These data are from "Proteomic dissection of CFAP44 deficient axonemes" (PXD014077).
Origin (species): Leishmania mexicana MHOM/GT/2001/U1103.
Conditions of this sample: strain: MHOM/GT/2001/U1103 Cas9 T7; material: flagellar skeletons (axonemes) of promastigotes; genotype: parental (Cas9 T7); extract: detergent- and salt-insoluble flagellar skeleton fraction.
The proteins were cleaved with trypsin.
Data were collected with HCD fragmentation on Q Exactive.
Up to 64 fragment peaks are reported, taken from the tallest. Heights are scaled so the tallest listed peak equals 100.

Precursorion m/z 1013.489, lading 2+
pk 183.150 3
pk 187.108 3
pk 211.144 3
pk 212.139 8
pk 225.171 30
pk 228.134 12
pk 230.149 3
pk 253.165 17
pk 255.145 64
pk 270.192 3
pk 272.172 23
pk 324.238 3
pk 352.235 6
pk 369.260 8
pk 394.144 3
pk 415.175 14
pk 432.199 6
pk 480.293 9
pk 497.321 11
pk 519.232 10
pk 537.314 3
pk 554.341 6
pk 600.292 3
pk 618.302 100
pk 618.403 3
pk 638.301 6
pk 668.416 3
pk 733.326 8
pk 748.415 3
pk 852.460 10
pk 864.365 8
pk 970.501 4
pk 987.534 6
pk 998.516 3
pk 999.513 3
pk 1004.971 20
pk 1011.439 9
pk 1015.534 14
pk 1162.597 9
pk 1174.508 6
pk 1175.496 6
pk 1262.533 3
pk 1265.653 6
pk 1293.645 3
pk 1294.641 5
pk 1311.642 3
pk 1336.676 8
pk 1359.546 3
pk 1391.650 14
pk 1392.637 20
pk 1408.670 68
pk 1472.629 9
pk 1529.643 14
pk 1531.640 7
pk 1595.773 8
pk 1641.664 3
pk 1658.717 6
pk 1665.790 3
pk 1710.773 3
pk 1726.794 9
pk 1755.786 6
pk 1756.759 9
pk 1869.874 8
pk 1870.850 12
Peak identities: 272.172 y2 +PR; 432.199 y3 +C(cam); 519.232 y4 +S; 618.302 y5 +V; 733.326 y6 +D; 864.365 y7 +M; 1011.439 y8 +F; 1174.508 y9 +Y; 1472.629 y12 +PNS; 1529.643 y13 +G; 1756.759 y15 +VQ; 1869.874 y16 +L; 270.192 b2 +RL; 369.260 b3 +V; 497.321 b4 +Q; 554.341 b5 +G; 852.460 b8 +PNS; 1015.534 b9 +Y; 1162.597 b10 +F; 1293.645 b11 +M; 1408.670 b12 +D; 255.145 y2-17; 415.175 y3-17; 600.292 y5-18; 253.165 b2-17; 352.235 b3-17; 480.293 b4-17; 537.314 b5-17; 748.415 b7-17; 998.516 b9-17; 1391.650 b12-17; 987.534 a9; 1265.653 a11; 1004.971 precursor-17^2+; 187.108 int. VS; 228.134 int. VQ; 394.144 int. FMD; 999.513 b9-17 13C
Candidate: RLVQGPNSYFMDVSC(cam)PR [0.99]
Chemical formula: C87H136N26O26S2; Calculated monoisotopic mass: 2024.9561 Da; Explained intensity: 76%; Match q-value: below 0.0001